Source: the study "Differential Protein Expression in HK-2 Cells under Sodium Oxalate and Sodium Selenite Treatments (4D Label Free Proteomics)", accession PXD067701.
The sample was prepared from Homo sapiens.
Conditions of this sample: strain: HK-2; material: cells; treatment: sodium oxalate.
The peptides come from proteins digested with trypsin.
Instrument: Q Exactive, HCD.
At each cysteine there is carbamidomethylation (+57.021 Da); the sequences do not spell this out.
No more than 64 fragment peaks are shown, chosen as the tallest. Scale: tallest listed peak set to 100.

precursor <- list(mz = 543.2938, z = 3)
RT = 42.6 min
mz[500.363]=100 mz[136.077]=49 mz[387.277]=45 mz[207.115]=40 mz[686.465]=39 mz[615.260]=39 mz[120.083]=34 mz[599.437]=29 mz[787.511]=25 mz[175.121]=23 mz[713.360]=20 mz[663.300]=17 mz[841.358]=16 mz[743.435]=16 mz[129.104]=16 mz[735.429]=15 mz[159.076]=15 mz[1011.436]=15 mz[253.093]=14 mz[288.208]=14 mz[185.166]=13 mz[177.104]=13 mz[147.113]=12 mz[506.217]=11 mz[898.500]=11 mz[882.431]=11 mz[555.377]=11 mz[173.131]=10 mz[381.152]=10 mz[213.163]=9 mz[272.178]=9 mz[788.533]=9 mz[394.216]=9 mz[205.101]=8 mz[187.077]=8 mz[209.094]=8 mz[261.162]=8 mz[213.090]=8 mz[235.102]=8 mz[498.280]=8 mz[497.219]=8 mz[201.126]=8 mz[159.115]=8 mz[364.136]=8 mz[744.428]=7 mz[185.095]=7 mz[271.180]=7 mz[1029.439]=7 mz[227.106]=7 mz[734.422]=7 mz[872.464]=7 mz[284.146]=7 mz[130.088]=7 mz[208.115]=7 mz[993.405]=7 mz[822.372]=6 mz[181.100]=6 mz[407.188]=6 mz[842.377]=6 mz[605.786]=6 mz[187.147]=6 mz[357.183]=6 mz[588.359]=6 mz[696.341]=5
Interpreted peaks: 175.12 is y1 +R, 288.21 is y2 +L, 387.28 is y3 +V, 500.36 is y4 +L, 599.44 is y5 +V, 686.47 is y6 +S, 787.51 is y7 +T, 615.26 is b5, 841.36 is b7 +PE, 1029.44 is b9 +TS, 271.18 is y2-NH3, 1011.44 is b9-H2O, 506.22 is b9-H2O++, 207.12 is a2, 185.10 is int DP-CO, 185.17 is int VL-CO, 209.09 is int PE-H2O, 213.09 is int DP, 213.16 is int VL, 227.11 is int PE, 120.08 is immonium F
What it could be: {"SFQHDPETSVLVLR": "99%"}
Elemental formula: C72H114N20O23; Calculated monoisotopic mass: 1626.8366 Da; Mass error: +14.1 ppm; Share of listed intensity explained: 53%; Cleavages seen: 8 of 13; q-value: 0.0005; Organism: Homo sapiens; Observed mass: 1626.860 Da; Specificity: one end was not made by the enzyme; Order not shown by the fragments: S1-D5, P6-E7